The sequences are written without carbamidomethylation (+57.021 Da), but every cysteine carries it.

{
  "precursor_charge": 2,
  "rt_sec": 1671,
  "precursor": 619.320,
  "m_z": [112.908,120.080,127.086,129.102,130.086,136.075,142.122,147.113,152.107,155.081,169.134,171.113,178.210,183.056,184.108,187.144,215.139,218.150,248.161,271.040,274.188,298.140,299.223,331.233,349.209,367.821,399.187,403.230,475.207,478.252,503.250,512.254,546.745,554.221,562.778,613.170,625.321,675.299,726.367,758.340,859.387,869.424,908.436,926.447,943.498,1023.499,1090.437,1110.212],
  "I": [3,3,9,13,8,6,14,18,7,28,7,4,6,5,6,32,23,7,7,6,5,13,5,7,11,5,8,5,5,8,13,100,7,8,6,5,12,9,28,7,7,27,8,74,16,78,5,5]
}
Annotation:
* 147.113 = y1
* 248.161 = y2
* 349.209 = y3
* 478.252 = y4
* 625.321 = y5
* 726.367 = y6
* 869.424 = y7
* 926.447 = y8
* 1023.499 = y9
* 512.254 = y9(2+)
* 562.778 = y10(2+)
* 215.139 = b2
* 129.102 = y1-18
* 130.086 = y1-17
* 908.436 = y8-18
* 503.250 = y9-18(2+)
* 187.144 = a2
* 127.086 = internal PG-28
* 155.081 = internal PG
* 298.140 = internal PGE(me)
* 399.187 = internal TPGE(me)
* 675.299 = internal PGE(me)TFE
* 120.080 = imm(F)
Top candidate: LTPGE(me)TFETTK
Conf.: 90%
Modifications: methylation on E5
Calculated mass: 1236.6238 Da
Matched intensity: 77%
Cleavages seen: 10 of 10
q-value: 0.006
Protein match: Uncharacterized protein (Fjoh_2067, A5FI73)
Protein's organism: Flavobacterium johnsoniae
Observed mass: 1236.625 Da

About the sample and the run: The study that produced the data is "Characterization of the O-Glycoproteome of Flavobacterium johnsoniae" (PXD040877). Sample source (organism): Flavobacterium johnsoniae UW101. Sample conditions: strain: UW101; extract: SDS-PAGE gel bands, trypsin digest. Proteins were proteolysed with trypsin. MS/MS acquired on Orbitrap Fusion Lumos.